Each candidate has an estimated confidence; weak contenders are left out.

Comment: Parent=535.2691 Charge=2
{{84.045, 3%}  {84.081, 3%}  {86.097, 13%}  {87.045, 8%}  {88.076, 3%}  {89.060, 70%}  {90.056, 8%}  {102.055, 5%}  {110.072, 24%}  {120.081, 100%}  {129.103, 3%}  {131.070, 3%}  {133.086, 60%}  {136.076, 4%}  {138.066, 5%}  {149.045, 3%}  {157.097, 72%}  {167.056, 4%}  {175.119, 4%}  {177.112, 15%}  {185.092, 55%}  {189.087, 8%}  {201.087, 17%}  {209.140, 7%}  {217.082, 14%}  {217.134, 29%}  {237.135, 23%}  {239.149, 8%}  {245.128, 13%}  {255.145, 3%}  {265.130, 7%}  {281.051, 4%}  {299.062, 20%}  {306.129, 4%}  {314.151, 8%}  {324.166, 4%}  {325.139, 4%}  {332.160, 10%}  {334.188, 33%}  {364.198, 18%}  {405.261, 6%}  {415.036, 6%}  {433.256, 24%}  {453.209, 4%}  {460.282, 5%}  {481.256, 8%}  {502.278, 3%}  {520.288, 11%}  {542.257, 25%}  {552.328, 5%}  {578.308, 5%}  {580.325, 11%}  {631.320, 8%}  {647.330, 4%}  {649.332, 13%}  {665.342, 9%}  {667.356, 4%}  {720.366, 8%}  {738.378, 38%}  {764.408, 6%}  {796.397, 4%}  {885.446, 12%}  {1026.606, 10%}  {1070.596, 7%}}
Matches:
1. SPFPVHVSEA, probability 99%
Modifications: none; Mass error: -0.3 ppm; Matched intensity: 64%; Cleavages seen: 6 of 9; Precursor neutral mass: 1068.524 Da
Interpreted peaks:
m/z 84.05: imm(E-H2O)
m/z 90.06: y1
m/z 102.06: imm(E)
m/z 110.07: imm(H)
m/z 120.08: imm(F)
m/z 157.10: a2
m/z 185.09: b2
m/z 189.09: internal SE-CO
m/z 201.09: y2-H2O
m/z 209.14: internal VH-CO
m/z 217.08: internal SE
m/z 217.13: internal PF-CO
m/z 237.14: internal VH
m/z 245.13: internal PF
m/z 306.13: y3
m/z 314.15: b3-H2O
m/z 324.17: b6-H2O²⁺
m/z 332.16: b3
m/z 334.19: internal PVH
m/z 433.26: internal PVHV
m/z 453.21: internal HVSE
m/z 481.26: internal FPVH
m/z 520.29: internal PVHVS
m/z 542.26: y5
m/z 578.31: internal PFPVH
m/z 647.33: b6-H2O
m/z 649.33: internal PVHVSE
m/z 665.34: b6
m/z 720.37: y7-H2O
m/z 738.38: y7
m/z 764.41: b7
m/z 885.45: y8

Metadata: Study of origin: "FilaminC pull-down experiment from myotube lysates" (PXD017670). Organisms in this study: Homo sapiens and Mus musculus. Digestion: trypsin. Source instrument: Q Exactive. These are deconvoluted peaks, so an ion of higher charge, the precursor included, can appear at its 1+ m/z.